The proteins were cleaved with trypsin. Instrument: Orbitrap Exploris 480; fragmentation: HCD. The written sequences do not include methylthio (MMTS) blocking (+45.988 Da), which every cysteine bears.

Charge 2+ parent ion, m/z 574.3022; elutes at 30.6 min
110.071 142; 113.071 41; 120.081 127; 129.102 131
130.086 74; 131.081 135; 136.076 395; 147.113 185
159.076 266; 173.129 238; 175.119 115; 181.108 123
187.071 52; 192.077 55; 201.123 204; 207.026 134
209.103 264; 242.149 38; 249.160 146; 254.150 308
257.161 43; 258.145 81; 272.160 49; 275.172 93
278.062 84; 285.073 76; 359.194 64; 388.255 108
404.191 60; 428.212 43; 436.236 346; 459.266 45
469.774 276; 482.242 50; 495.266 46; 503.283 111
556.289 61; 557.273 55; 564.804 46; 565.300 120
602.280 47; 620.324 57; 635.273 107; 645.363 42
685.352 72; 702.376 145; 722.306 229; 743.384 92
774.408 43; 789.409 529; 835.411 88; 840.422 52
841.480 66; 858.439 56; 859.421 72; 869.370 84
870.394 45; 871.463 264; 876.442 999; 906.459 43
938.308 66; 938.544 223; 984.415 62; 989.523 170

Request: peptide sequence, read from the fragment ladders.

For the precursor at m/z 574.3022 in charge state 2+, the neutral mass is 1146.590 Da.

y ladder as read from the C-terminus, with water plus a proton (19.018) as the base:
y1 147.113: +128.095 = K
y2 275.172: +128.059 = Q
y3 388.255: +113.083 = L/I
y4 503.283: +115.028 = D
y6 702.376: +199.093 = perhaps A + Q (order unknown)
y7 789.409: +87.033 = S
y8 876.442: +87.033 = S
y9 989.523: +113.081 = L/I
Step from the last y ion to MH+: 158.07 = perhaps A + S, or G + T (order unknown)

b series, N-terminal end first, starting from the mass of a proton (1.007):
b2 159.076: +158.069 = perhaps A + S, or G + T (order unknown)
b3 272.160: +113.084 = L/I
b4 359.194: +87.034 = S

Partial sequence: [158.069]LSS[199.093]DLQK. I and L are not distinguished.

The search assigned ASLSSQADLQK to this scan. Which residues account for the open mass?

AS weighs 158.069, for the gap of 158.069.
QA weighs 199.096, for the gap of 199.093.
Its calculated mass is 1146.588 Da, and the precursor gives 1146.590.

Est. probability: 99%
Interpreted peaks: y1-H2O = 129.102, y1-NH3 = 130.086, a2 = 131.081, y1 = 147.113, b2 = 159.076, int SL-CO = 173.129, int AD = 187.071, int SL = 201.123, int LQ = 242.149, b3-H2O = 254.150, y2-H2O = 257.161, y2-NH3 = 258.145, b3 = 272.160, y2 = 275.172, b4 = 359.194, y3 = 388.255, b5-H2O = 428.212, y9 2+ = 495.266, y4 = 503.283, p-H2O 2+ = 565.300, y6-NH3 = 685.352, y6 = 702.376, y7 = 789.409, y8-H2O = 858.439, y8-NH3 = 859.421, y8 = 876.442, y9 = 989.523